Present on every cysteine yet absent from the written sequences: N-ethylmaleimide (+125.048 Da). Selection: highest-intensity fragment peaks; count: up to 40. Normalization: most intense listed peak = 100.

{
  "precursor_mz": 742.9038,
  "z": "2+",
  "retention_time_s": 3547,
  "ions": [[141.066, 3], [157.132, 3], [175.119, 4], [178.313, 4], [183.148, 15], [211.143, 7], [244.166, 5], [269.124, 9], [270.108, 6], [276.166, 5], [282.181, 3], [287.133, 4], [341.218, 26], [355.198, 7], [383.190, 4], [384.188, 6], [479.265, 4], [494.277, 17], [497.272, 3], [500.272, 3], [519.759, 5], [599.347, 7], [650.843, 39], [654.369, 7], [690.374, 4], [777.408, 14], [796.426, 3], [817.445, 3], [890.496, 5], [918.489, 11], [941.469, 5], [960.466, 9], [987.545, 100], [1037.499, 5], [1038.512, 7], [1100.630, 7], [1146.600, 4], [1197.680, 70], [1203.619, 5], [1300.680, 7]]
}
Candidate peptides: {"IAPGDITYEALPPK": "very strong, 99%"}
PTMs: none
Molecular formula: C69H109N15O21
Share of listed intensity explained: 28%
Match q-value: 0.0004
Precursor neutral mass: 1483.793 Da
Order not shown by the fragments: I1-A2, D5-I6, Y8-E9, A10-L11, P13-K14
Marked peaks: {"a2": 157.132, "y2": 244.166, "int(PGD)": 270.108, "b3": 282.181, "y3": 341.218, "int(PGDI)": 383.190, "y12 2+": 650.843, "y7": 817.445, "y8": 918.489, "b9": 960.466, "y10": 1146.600, "y11": 1203.619, "y12": 1300.680}
Probably co-isolated: ASQPLPLSATTLER [z=2] - y1 175.119, b3 287.133, b4 384.188, b5 497.272, y6 690.374, y7 777.408, y8 890.496, y9 987.545, y10 1100.630, y11 1197.680

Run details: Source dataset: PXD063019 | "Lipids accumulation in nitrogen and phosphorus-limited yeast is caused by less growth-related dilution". The study's record names Yarrowia lipolytica and Rhodotorula toruloides. Conditions of this sample: strain: IFO0880; material: cells; method: label-free data-dependent acquisition, Orbitrap Fusion Lumos. Digested with trypsin. Fragmentation mode: HCD.